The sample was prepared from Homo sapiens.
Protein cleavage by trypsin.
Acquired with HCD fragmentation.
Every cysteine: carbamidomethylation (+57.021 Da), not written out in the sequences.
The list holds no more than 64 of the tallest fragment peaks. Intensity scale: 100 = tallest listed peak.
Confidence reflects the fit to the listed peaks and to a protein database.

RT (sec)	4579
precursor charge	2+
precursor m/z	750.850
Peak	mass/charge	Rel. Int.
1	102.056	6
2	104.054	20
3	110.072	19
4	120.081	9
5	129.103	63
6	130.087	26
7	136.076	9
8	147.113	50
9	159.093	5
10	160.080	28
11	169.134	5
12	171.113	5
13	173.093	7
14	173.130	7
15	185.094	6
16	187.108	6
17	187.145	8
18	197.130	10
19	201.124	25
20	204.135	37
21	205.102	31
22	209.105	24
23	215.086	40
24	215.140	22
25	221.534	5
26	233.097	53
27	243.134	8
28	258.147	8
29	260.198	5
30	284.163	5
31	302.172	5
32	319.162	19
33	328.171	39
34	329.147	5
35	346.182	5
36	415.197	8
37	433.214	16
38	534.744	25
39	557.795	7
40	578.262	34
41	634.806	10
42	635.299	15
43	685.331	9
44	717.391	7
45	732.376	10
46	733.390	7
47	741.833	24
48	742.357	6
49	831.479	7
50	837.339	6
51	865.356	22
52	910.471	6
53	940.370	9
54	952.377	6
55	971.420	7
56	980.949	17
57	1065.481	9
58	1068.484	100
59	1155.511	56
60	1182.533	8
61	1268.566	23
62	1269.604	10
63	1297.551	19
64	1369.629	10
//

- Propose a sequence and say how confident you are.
  - MTLSPSYRMDDGK, probability 99%

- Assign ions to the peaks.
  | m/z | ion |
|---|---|
| 104.054 | Imm-M |
| 129.103 | y1-H2O |
| 130.087 | y1-NH3 |
| 136.076 | Imm-Y |
| 147.113 | y1 |
| 173.130 | int LS-CO |
| 185.094 | int SP |
| 187.108 | y2-NH3 |
| 187.145 | int TL-CO |
| 197.130 | int TL-H2O |
| 201.124 | int LS |
| 204.135 | y2 |
| 205.102 | a2 |
| 215.086 | b2-H2O |
| 215.140 | int TL |
| 233.097 | b2 |
| 284.163 | int TLS-H2O |
| 302.172 | int TLS |
| 319.162 | y3 |
| 328.171 | b3-H2O |
| 346.182 | b3 |
| 415.197 | b4-H2O |
| 433.214 | b4 |
| 534.744 | y9 2+ |
| 578.262 | y10 2+ |
| 634.806 | y11 2+ |
| 635.299 | int PSYRM |
| 685.331 | y12 2+ |
| 741.833 | prec-H2O 2+ |
| 971.420 | y8 |
| 1068.484 | y9 |
| 1155.511 | y10 |
| 1182.533 | b10 |
| 1297.551 | b11 |

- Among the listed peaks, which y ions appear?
  y1, y2, y3, y8, y9, y10, y11 and y12.

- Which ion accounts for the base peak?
  The m/z 1068.484 peak is y9, meaning the last 9 residues (PSYRMDDGK), charge 1+.

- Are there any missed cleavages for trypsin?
  1 missed: after R8.